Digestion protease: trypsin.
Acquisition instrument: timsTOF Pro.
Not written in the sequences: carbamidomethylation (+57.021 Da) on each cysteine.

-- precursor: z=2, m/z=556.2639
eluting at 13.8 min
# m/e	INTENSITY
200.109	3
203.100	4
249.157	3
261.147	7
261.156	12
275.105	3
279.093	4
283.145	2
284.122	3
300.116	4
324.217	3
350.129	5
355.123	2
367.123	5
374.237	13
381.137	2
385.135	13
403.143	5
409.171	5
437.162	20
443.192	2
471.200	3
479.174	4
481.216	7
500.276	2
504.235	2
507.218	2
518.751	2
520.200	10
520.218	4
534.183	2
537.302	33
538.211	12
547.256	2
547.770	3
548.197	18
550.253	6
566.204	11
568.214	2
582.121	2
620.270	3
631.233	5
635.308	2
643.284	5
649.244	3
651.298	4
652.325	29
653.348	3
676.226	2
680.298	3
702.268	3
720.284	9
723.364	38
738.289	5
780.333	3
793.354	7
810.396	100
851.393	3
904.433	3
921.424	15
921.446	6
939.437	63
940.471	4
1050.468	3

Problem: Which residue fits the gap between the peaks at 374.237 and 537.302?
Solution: A difference of 163.065 is observed; it matches tyrosine (Y), residue mass 163.063.

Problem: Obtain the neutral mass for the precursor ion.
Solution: 1110.513 Da, calculated as (m/z − 1.00728) × 2.

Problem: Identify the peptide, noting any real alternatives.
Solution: ATESADYINK (99%)

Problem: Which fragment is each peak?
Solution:
| m/z | ion |
|---|---|
| 261.156 | y2 |
| 284.122 | b3-H2O |
| 374.237 | y3 |
| 403.143 | ESAD internal |
| 437.162 | SADY internal |
| 537.302 | y4 |
| 547.256 | p-H2O^2 |
| 635.308 | y5-NH3 |
| 652.325 | y5 |
| 720.284 | b7-H2O |
| 723.364 | y6 |
| 738.289 | b7 |
| 810.396 | y7 |
| 921.424 | y8-H2O |
| 939.437 | y8 |

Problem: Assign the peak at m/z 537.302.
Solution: mz=537.302; ion=y4; description=the last 4 residues (YINK), charge 1+